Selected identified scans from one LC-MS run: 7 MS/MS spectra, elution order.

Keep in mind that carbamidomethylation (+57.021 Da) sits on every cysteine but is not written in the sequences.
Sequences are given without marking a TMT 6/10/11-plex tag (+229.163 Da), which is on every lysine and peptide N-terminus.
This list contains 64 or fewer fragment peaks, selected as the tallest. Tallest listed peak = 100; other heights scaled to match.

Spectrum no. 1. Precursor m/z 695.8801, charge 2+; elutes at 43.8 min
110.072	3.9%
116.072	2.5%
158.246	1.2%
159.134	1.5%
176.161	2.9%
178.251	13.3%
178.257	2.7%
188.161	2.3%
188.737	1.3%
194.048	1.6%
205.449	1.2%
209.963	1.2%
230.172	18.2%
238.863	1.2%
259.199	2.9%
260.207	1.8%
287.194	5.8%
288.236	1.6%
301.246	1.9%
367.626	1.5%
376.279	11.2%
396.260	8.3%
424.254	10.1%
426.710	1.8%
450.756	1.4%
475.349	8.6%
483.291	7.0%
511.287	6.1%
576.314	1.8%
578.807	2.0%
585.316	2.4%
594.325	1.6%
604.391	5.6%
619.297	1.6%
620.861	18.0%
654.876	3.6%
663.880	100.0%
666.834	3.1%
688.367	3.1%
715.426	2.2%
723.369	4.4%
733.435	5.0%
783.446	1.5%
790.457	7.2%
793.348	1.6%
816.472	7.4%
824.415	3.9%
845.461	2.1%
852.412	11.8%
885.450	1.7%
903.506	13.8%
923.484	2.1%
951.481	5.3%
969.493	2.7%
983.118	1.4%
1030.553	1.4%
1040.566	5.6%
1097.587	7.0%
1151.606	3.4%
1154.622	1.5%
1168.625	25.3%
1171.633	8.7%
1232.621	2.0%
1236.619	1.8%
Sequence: GHSM(ox)EEVK
How sure: very high, 99%
Molecular formula: C53[13C]8H101N13[15N]2O19S | Explained intensity: 61% | Bond coverage: 7 of 7 | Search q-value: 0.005 | Protein's organism: Desulfitobacterium hafniense | Neutral mass: 1389.746 Da | Order not fixed by the main ion series: none
Peak annotations: 376.279 is y1, 475.349 is y2, 604.391 is y3, 733.435 is y4, 287.194 is b1, 424.254 is b2, 511.287 is b3, 715.426 is y4-H2O, 816.472 is y5-CH4SO, 903.506 is y6-CH4SO, 1040.566 is y7-CH4SO, 594.325 is b4-CH4SO, 723.369 is b5-CH4SO, 852.412 is b6-CH4SO, 951.481 is b7-CH4SO, 259.199 is a1, 396.260 is a2, 483.291 is a3, 663.880 is precursor-CH4SO^2, 110.072 is imm H, 230.172 is intact tag

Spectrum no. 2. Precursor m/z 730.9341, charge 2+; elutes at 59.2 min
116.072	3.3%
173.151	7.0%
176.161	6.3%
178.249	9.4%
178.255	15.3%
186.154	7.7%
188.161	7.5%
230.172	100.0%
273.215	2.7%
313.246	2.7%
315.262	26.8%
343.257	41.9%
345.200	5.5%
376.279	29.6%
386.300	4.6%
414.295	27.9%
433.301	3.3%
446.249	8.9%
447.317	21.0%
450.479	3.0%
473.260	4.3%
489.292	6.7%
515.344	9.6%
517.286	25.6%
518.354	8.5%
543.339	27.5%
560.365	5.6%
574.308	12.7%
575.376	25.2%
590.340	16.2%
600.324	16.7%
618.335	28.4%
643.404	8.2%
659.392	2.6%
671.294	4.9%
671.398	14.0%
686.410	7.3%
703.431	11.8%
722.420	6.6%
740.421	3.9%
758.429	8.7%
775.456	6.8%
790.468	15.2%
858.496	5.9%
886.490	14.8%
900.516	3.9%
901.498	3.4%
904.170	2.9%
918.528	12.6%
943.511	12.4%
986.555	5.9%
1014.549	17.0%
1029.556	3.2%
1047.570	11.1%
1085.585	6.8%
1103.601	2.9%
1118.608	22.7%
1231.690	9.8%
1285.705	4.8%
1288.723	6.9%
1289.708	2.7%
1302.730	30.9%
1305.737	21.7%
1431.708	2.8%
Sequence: LAEQSQGAAK
How sure: very high, 99%
Molecular formula: C57[13C]8H111N15[15N]2O20 | Explained intensity: 63% | Bond coverage: 9 of 9 | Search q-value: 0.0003 | Protein's organism: Desulfitobacterium hafniense | Neutral mass: 1459.854 Da | Order not fixed by the main ion series: none
Peak annotations: 376.279 is y1, 447.317 is y2, 518.354 is y3, 575.376 is y4, 703.431 is y5, 790.468 is y6, 918.528 is y7, 1047.570 is y8, 1118.608 is y9, 343.257 is b1, 414.295 is b2, 543.339 is b3, 671.398 is b4, 758.429 is b5, 886.490 is b6, 943.511 is b7, 1014.549 is b8, 1085.585 is b9, 686.410 is y5-NH3, 900.516 is y7-H2O, 901.498 is y7-NH3, 1029.556 is y8-H2O, 740.421 is b5-H2O, 315.262 is a1, 386.300 is a2, 515.344 is a3, 643.404 is a4, 858.496 is a6, 986.555 is a8, 722.420 is precursor-NH3^2, 230.172 is intact tag

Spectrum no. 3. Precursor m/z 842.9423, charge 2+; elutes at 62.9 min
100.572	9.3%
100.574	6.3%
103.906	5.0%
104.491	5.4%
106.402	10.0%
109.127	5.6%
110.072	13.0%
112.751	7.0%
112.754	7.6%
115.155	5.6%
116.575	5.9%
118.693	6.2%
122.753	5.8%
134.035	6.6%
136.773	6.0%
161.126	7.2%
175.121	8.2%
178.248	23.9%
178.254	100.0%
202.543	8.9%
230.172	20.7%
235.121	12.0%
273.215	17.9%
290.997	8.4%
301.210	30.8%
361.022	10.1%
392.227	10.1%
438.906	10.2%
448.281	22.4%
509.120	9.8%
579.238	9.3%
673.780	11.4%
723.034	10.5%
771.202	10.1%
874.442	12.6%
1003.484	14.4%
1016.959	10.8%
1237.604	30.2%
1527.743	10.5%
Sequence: AFPHELSGGEQQR
How sure: high, 90%
Molecular formula: C70[13C]4H114N21[15N]O23 | Explained intensity: 32% | Bond coverage: 5 of 12 | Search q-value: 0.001 | Protein's organism: Desulfitobacterium hafniense | Neutral mass: 1683.870 Da | Order not fixed by the main ion series: P3-H4, L6-Q12
Peak annotations: 175.121 is y1, 874.442 is y8, 1003.484 is y9, 1237.604 is y11, 301.210 is b1, 448.281 is b2, 273.215 is a1, 110.072 is imm H, 230.172 is intact tag

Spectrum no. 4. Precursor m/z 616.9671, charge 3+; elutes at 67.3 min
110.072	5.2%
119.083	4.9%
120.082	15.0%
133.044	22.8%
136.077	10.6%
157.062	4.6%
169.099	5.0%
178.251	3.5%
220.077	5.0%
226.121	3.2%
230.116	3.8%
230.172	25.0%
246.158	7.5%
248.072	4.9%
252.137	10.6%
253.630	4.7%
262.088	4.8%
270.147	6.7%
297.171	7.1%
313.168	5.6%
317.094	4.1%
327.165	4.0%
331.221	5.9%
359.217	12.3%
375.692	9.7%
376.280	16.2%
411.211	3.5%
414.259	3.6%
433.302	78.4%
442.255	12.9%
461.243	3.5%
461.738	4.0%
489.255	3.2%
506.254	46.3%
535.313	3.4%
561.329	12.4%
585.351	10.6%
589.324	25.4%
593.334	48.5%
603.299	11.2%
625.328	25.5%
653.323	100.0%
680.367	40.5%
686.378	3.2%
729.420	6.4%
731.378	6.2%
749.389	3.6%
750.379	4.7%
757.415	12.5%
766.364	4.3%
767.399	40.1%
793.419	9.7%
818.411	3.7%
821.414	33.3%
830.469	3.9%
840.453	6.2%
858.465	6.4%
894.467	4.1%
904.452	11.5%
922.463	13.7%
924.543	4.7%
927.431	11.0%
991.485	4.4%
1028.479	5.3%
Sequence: EM(ox)FPATCSSCGK
How sure: very high, 99%
Molecular formula: C71[13C]8H127N17[15N]2O25S3 | Explained intensity: 81% | Bond coverage: 11 of 11 | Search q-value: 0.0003 | Protein's organism: Desulfitobacterium hafniense | Neutral mass: 1847.879 Da | Order not fixed by the main ion series: none
Peak annotations: 376.280 is y1, 433.302 is y2, 593.334 is y3, 297.171 is y3^2, 680.367 is y4, 767.399 is y5, 927.431 is y6, 1028.479 is y7, 359.217 is b1, 506.254 is b2, 653.323 is b3, 750.379 is b4, 821.414 is b5, 922.463 is b6, 749.389 is y5-H2O, 375.692 is y5-NH3^2, 442.255 is b2-CH4SO, 589.324 is b3-CH4SO, 686.378 is b4-CH4SO, 757.415 is b5-CH4SO, 858.465 is b6-CH4SO, 904.452 is b6-H2O, 331.221 is a1, 625.328 is a3, 793.419 is a5, 894.467 is a6, 169.099 is internal PA, 220.077 is internal CS-CO, 248.072 is internal CS, 252.137 is internal PAT-H2O, 262.088 is internal TC, 270.147 is internal PAT, 120.082 is imm F, 133.044 is imm C(cam), 230.172 is intact tag

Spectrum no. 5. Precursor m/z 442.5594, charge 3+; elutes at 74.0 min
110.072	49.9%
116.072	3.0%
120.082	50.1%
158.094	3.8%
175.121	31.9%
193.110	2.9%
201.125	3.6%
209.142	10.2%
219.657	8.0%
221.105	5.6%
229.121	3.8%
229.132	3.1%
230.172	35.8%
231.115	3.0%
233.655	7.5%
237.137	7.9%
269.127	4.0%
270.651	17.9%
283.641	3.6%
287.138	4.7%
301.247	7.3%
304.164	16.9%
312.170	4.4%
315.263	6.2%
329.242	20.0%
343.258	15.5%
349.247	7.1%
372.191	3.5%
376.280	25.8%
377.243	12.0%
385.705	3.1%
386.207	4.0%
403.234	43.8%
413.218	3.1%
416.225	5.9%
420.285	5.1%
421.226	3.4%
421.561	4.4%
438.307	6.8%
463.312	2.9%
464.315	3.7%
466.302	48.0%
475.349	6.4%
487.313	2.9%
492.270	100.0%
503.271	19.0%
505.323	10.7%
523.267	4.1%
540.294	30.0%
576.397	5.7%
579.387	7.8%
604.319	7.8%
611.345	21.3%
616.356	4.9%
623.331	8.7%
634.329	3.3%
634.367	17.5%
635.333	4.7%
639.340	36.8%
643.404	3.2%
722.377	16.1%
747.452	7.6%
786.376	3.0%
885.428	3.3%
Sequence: FDFM(ox)HVER
How sure: very high, 99%
Molecular formula: C57[13C]4H89N14[15N]O16S | Explained intensity: 64% | Bond coverage: 7 of 7 | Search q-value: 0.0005 | Protein's organism: Desulfitobacterium hafniense | Neutral mass: 1324.656 Da | Order not fixed by the main ion series: none
Peak annotations: 175.121 is y1, 304.164 is y2, 403.234 is y3, 540.294 is y4, 270.651 is y4^2, 377.243 is b1, 492.270 is b2, 639.340 is b3, 786.376 is b4, 158.094 is y1-NH3, 287.138 is y2-NH3, 386.207 is y3-NH3, 523.267 is y4-NH3, 623.331 is y5-CH4SO, 885.428 is y7-CH4SO, 722.377 is b4-CH4SO, 349.247 is a1, 611.345 is a3, 421.226 is precursor-CH4SO^3, 201.125 is internal VE-CO, 209.142 is internal HV-CO, 229.121 is internal VE, 237.137 is internal HV, 110.072 is imm H, 120.082 is imm F, 230.172 is intact tag, 421.561 is precursor-CH4SO^3 isotope

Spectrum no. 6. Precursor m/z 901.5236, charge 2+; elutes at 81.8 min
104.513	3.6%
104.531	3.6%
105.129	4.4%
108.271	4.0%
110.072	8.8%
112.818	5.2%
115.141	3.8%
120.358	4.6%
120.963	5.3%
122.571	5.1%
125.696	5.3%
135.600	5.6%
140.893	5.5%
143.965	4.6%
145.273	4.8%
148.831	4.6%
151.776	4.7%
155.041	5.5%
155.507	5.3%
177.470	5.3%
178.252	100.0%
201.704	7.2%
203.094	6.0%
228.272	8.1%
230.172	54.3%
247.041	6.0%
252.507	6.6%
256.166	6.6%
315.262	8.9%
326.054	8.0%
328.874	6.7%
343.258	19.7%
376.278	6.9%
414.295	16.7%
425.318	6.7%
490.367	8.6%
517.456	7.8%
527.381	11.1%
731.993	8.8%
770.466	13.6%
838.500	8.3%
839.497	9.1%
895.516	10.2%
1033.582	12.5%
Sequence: IALGADHGGYELK
How sure: very high, 99%
Molecular formula: C76[13C]8H134N18[15N]2O23 | Explained intensity: 35% | Bond coverage: 7 of 12 | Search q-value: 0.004 | Protein's organism: Desulfitobacterium hafniense | Neutral mass: 1801.033 Da | Order not fixed by the main ion series: G4-D6, G9-L12
Peak annotations: 376.278 is y1, 838.500 is y5, 895.516 is y6, 343.258 is b1, 414.295 is b2, 527.381 is b3, 770.466 is b6, 315.262 is a1, 110.072 is imm H, 230.172 is intact tag

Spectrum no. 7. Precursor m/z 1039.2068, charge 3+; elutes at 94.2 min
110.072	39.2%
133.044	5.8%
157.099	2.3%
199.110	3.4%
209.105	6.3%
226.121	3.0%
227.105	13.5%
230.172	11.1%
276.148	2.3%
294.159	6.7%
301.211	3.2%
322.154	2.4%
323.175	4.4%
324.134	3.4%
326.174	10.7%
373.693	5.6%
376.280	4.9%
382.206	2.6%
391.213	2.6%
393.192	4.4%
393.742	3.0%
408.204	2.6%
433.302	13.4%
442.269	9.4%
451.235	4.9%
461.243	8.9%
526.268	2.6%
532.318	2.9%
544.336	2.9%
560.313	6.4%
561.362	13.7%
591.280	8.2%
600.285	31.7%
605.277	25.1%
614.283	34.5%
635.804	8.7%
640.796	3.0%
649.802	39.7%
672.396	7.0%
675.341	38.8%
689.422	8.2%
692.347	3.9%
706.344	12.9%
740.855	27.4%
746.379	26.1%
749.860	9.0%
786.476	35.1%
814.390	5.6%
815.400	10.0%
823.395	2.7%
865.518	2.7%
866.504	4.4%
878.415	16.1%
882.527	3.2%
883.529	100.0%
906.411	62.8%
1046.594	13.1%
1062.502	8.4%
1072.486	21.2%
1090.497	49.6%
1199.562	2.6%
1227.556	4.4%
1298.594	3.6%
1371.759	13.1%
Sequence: ACVDACPSHAISFVPEVYPPQQGK
How sure: very high, 99%
Molecular formula: C133[13C]8H217N33[15N]2O40S2 | Explained intensity: 88% | Bond coverage: 20 of 23 | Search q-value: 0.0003 | Protein's organism: Desulfitobacterium hafniense | Neutral mass: 3114.599 Da | Order not fixed by the main ion series: P7-S8, P15-V17
Peak annotations: 376.280 is y1, 433.302 is y2, 561.362 is y3, 689.422 is y4, 786.476 is y5, 393.742 is y5^2, 883.529 is y6, 442.269 is y6^2, 1046.594 is y7, 1371.759 is y10, 301.211 is b1, 461.243 is b2, 560.313 is b3, 675.341 is b4, 746.379 is b5, 906.411 is b6, 1090.497 is b8, 1227.556 is b9, 614.283 is b9^2, 1298.594 is b10, 649.802 is b10^2, 706.344 is b11^2, 749.860 is b12^2, 823.395 is b13^2, 544.336 is y3-NH3, 672.396 is y4-NH3, 866.504 is y6-NH3, 1072.486 is b8-H2O, 605.277 is b9-H2O^2, 640.796 is b10-H2O^2, 740.855 is b12-H2O^2, 814.390 is b13-H2O^2, 532.318 is a3, 878.415 is a6, 1062.502 is a8, 1199.562 is a9, 199.110 is internal PE-CO, 209.105 is internal HA, 226.121 is internal PQ, 227.105 is internal PE, 322.154 is internal PSH, 323.175 is internal PPQ, 326.174 is internal VPE, 393.192 is internal PSHA, 451.235 is internal PPQQ, 110.072 is imm H, 133.044 is imm C(cam), 230.172 is intact tag

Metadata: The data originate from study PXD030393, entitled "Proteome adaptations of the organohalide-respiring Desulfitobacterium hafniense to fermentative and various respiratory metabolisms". Derived from Desulfitobacterium hafniense DCB-2. The sample: strain: DCB-2; material: cells; extract: OFF-Gel peptide fraction; fraction: 05. Proteins were digested with trypsin. The fragmentation method was HCD, and the measurements were made on Orbitrap Fusion Lumos.